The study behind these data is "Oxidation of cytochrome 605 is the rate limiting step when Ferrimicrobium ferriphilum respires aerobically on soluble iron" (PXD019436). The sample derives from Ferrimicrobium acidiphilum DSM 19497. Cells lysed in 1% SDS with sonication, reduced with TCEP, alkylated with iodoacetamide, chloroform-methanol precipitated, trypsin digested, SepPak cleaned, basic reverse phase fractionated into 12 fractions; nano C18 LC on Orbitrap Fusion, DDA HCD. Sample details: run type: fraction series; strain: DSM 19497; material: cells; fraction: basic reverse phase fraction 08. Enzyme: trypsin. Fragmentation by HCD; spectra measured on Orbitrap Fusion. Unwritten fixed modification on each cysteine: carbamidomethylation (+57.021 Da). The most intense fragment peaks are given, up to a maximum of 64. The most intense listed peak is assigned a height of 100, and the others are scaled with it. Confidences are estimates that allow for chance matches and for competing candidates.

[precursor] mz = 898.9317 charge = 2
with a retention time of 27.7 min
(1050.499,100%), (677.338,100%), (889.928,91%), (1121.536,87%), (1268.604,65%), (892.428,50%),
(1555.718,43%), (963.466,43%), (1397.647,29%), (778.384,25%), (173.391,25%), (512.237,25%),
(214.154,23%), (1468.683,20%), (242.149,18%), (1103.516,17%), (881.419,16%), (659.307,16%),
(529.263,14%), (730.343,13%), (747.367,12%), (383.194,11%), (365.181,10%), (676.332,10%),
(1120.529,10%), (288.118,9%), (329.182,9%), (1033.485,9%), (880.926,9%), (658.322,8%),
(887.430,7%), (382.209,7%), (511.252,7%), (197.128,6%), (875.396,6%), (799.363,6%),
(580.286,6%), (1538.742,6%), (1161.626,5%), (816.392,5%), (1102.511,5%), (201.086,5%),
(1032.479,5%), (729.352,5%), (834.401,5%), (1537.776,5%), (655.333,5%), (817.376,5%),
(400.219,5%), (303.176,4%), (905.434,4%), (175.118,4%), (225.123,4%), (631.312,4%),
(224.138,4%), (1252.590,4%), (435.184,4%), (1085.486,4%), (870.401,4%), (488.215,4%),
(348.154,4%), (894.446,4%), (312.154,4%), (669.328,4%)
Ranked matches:
1) QLSAEFASANTPGGYQR (prob. 0.99)
Theoretical neutral mass: 1795.8489 Da
Precursor error: -0.0 ppm
Bonds covered: 13 of 16
Species: Ferrimicrobium acidiphilum
Observed mass: 1795.849 Da
Order not shown by the fragments: Q1-L2, G13-Y15
Explained peaks: y1 at 175.118 | internal-AE at 201.086 | a2 at 214.154 | b2-H2O at 224.138 | b2-NH3 at 225.123 | b2 at 242.149 | internal-SAE at 288.118 | y2 at 303.176 | b3-NH3 at 312.154 | b3 at 329.182 | internal-AEF at 348.154 | b4-H2O at 382.209 | b4-NH3 at 383.194 | b4 at 400.219 | b5-H2O at 511.252 | b5-NH3 at 512.237 | b5 at 529.263 | y5 at 580.286 | b6-H2O at 658.322 | b6-NH3 at 659.307 | b6 at 676.332 | y6 at 677.338 | b7-H2O at 729.352 | b7-NH3 at 730.343 | b7 at 747.367 | y7 at 778.384 | b8-H2O at 816.392 | b8-NH3 at 817.376 | b8 at 834.401 | y8-NH3 at 875.396 | b9-H2O at 887.430 | p-H2O^2 at 889.928 | y8 at 892.428 | b9 at 905.434 | y9 at 963.466 | y10-H2O at 1032.479 | y10 at 1050.499 | b11-H2O at 1102.511 | b11 at 1120.529 | y11 at 1121.536 | y12 at 1268.604 | y13 at 1397.647 | y14 at 1468.683 | y15 at 1555.718